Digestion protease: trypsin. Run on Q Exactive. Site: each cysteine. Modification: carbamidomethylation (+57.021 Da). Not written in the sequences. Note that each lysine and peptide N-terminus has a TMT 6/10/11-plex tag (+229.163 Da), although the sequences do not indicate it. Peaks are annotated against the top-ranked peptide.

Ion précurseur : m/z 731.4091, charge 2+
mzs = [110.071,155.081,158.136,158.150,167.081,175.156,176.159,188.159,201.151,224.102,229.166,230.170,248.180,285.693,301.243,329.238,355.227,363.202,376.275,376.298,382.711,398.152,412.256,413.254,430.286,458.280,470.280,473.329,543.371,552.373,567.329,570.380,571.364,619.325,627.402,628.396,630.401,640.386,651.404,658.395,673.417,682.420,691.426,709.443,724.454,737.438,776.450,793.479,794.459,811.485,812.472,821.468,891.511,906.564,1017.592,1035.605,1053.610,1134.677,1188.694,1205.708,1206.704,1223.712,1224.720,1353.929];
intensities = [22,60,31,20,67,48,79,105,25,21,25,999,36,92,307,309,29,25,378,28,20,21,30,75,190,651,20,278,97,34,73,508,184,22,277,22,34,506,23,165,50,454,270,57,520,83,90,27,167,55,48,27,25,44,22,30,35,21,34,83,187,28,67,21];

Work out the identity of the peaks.
int. PG 155.081
whole tag 230.170
a1 301.243
b1 329.238
y1 376.275
a2 430.286
b2 458.280
y2 473.329
a3 543.371
y3-H2O 552.373
y3 570.380
b3 571.364
y4 627.402
b4-H3PO4 640.386
p-H3PO4++ 682.420
y5 724.454
b5-H3PO4 737.438
y6-H3PO4 793.479
b6-H3PO4 794.459
b7-H3PO4 891.511
y7-H3PO4 906.564
y8-H3PO4 1035.605

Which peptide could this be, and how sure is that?
VELS[Phospho]PGPPK (prob. 0.90)

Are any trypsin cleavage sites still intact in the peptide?
Missed sites: 0.

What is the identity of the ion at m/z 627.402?
m/z 627.402, ion y4, the last 4 residues (GPPK), charge 1+.